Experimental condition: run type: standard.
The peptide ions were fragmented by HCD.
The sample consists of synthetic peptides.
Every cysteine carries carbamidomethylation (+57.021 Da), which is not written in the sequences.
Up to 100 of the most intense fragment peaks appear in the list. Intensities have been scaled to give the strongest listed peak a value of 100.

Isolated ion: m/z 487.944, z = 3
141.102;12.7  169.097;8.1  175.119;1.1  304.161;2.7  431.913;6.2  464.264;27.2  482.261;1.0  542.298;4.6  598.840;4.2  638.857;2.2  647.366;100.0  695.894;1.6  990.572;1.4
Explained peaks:
ion	m/z
y1 +R	175.119
y2 +E	304.161
y9^2+	542.298
y10^2+ +L	598.840
y11^2+ +P	647.366
y11^3+	431.913
y12^2+ +P	695.894
y12^3+	464.264
b2 +AP	169.097
y11-17^2+	638.857
a2	141.102
Proposed sequence: APPLGNPLRLEER (secure)
Molecular formula: C64H108N20O19; Explained intensity: 99%; Bond coverage: 6 of 12; Order taken from the database: G5-E11